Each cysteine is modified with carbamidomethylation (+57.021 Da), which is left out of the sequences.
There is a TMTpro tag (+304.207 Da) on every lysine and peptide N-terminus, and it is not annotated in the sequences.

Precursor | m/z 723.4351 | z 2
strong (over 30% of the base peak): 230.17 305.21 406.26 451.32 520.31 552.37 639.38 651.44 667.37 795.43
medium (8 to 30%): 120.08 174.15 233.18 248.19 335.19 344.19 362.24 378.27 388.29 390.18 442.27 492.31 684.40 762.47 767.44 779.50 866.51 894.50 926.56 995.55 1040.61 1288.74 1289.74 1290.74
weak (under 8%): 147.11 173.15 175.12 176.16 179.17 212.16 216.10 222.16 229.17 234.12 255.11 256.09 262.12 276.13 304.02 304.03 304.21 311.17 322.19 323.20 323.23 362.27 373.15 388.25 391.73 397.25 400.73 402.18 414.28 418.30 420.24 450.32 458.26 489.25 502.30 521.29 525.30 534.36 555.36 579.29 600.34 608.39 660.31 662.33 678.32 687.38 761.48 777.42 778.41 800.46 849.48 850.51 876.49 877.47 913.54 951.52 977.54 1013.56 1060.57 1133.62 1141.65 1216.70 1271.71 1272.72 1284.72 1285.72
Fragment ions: 451.32 (y1 +K) | 552.37 (y2 +T) | 651.44 (y3 +V) | 779.50 (y4 +Q) | 926.56 (y5 +F) | 1040.61 (y6 +N) | 406.26 (b1 +T) | 520.31 (b2 +N) | 667.37 (b3 +F) | 795.43 (b4 +Q) | 894.50 (b5 +V) | 995.55 (b6 +T) | 534.36 (y2-H2O) | 761.48 (y4-H2O) | 762.47 (y4-NH3) | 502.30 (b2-H2O) | 777.42 (b4-H2O) | 778.41 (b4-NH3) | 876.49 (b5-H2O) | 877.47 (b5-NH3) | 977.54 (b6-H2O) | 378.27 (a1) | 492.31 (a2) | 639.38 (a3) | 767.44 (a4) | 866.51 (a5) | 234.12 (internal NF-CO) | 262.12 (internal NF) | 276.13 (internal FQ) | 390.18 (internal NFQ) | 489.25 (internal NFQV) | 120.08 (imm F) | 305.21 (intact tag)
Peptide call: TNFQVTK
Estimated confidence: 99%
Other candidates: nothing close
Modifications: only the fixed ones
Chemical formula: C53[13C]14H110N12[15N]4O18
Precursor mass error: +1.5 ppm
Matched intensity: 59%
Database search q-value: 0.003
From protein: Carbamoyl-phosphate synthase [ammonia], mitochondrial (Cps1, P07756)
Measured neutral mass: 1444.856 Da
Specificity: one end was not made by the enzyme

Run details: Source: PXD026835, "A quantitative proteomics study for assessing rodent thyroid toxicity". The sample is from Rattus norvegicus. Experimental condition: strain: Wistar (RjHan:WI), male; material: liver; fraction: 1. Enzymatic digestion was performed using trypsin. Fragmentation by HCD; spectra measured on Q Exactive HF.